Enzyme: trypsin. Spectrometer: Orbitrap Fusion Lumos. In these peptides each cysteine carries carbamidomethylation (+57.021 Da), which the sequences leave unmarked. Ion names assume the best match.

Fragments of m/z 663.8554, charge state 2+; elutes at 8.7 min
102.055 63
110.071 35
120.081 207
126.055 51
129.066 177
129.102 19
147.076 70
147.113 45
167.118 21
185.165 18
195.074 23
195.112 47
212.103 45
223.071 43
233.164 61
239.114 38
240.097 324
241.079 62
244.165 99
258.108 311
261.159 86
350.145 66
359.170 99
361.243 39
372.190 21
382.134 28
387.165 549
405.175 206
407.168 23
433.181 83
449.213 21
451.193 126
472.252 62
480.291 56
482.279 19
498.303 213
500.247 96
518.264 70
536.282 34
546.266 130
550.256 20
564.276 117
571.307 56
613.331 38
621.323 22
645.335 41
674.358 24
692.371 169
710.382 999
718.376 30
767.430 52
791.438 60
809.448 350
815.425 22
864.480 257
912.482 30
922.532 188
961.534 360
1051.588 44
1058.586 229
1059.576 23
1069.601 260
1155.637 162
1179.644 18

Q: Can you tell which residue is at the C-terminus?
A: That is lysine (K).

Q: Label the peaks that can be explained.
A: 147.113 y1 +K, 361.243 y3 +TI, 498.303 y4 +H, 613.331 y5 +D, 710.382 y6 +P, 809.448 y7 +V, 922.532 y8 +L, 1069.601 y9 +F, 258.108 b2 +EQ, 405.175 b3 +F, 518.264 b4 +L, 129.102 y1-H2O, 480.291 y4-H2O, 692.371 y6-H2O, 791.438 y7-H2O, 1051.588 y9-H2O, 1179.644 y10-H2O, 240.097 b2-H2O, 241.079 b2-NH3, 387.165 b3-H2O, 500.247 b4-H2O, 102.055 a1, 233.164 int. FL-CO, 239.114 int. HT, 261.159 int. FL, 350.145 int. PDH, 449.213 int. VPDH, 451.193 int. PDHT, 564.276 int. PDHTI, 110.071 imm. H, 120.081 imm. F

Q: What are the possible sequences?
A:
  EQFLVPDHTIK: very strong, 99%

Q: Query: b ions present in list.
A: b2, b3 and b4.

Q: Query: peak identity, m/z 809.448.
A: The ion y7 gives the peak at m/z 809.448; it corresponds to the last 7 residues (VPDHTIK), charge 1+.

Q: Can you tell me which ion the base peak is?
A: The ion y6 gives the peak at m/z 710.382; it corresponds to the last 6 residues (PDHTIK), charge 1+.

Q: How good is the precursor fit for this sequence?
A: Expected m/z 663.8563; deviation -1.3 ppm.